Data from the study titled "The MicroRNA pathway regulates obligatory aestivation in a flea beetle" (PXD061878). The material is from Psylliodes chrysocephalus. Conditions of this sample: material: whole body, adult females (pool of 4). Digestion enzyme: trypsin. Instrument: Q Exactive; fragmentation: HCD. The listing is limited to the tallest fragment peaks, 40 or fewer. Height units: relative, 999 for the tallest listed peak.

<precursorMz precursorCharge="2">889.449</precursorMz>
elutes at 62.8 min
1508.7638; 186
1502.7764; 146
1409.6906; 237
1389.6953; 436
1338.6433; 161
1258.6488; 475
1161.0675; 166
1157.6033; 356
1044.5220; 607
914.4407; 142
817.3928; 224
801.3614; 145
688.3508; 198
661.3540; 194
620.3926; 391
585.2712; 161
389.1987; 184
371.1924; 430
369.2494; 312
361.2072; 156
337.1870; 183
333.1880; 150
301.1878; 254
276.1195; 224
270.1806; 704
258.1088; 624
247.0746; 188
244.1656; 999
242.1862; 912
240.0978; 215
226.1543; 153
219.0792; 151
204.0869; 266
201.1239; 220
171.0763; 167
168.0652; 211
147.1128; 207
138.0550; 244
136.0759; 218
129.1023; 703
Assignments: y1 +K (147.1128), y2 +P (244.1656), y6 (688.3508), y7 +E (817.3928), y9 +NL (1044.5220), y10 +I (1157.6033), y11 +T (1258.6488), y12 +M (1389.6953), y13 +I (1502.7764), b3 +TSS (276.1195), b4 +I (389.1987), y1-H2O (129.1023), y2-H2O (226.1543), b2-H2O (171.0763), b3-H2O (258.1088), b4-H2O (371.1924), a4 (361.2072), internal SI (201.1239)
Candidate: TSSIMTINLESELDPK (0.99)
Elemental formula: C75H128N18O29S | Calculated monoisotopic mass: 1776.8815 Da | From protein: Aminopeptidase (PSYICH_LOCUS12118, A0A9P0D8E9) | Residues: 116-131 | Measured neutral mass: 1776.883 Da | Residues the ladder does not order: T1-S3, N8-L9, S11-D14